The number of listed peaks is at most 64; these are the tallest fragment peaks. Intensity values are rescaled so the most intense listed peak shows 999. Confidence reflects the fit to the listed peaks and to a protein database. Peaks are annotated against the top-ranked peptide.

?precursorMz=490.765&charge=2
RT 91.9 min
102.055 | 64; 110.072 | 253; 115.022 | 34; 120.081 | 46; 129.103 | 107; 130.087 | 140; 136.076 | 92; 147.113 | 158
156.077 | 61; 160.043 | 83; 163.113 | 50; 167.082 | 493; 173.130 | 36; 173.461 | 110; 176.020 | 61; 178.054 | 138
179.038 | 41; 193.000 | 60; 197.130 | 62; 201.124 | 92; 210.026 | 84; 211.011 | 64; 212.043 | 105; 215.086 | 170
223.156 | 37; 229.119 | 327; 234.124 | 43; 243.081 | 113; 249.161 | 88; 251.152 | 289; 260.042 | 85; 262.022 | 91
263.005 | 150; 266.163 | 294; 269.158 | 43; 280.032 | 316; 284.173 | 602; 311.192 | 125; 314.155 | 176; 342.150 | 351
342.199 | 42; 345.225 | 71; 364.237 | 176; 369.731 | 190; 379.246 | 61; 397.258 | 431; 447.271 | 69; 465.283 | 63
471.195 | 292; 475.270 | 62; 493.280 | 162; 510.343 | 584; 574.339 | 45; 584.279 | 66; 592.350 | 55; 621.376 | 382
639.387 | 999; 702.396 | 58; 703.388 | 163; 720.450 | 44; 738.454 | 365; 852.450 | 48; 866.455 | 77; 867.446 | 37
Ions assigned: y1 147.11, y2 284.17, y3 397.26, y4 510.34, y5 639.39, y6 738.45, y6(2+) 369.73, b2 243.08, b3 342.15, b4 471.20, b5 584.28, y1-H2O 129.10, y1-NH3 130.09, y2-H2O 266.16, y3-H2O 379.25, y5-H2O 621.38, y5-H2O(2+) 311.19, y6-H2O 720.45, a2 215.09, a3 314.16, internal VE-CO 201.12, internal LH-CO 223.16, internal VE 229.12, internal LH 251.15, internal ILH 364.24, internal EILH 493.28, E immonium 102.06, H immonium 110.07
Sequence: (pyro)-QMVEILHK
Certainty: 0.99
Lower-ranked matches: none close
Intensity explained: 69%
Bond coverage: 6 of 7
Protein: Glutaredoxin-3 (GLRX3, O76003)
Protein positions: 164-171
Protein's organism: Homo sapiens
Neutral mass: 979.515 Da

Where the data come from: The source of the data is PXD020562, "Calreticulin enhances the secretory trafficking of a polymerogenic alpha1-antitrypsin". The sample was obtained from Homo sapiens. Sample conditions: strain: Huh7.5; material: hepatoma cells; treatment: transfected with eYFP-ATZ; extract: GFP-Trap pull-down of eYFP-ATZ. The peptides result from digestion with trypsin. The method of fragmentation was HCD.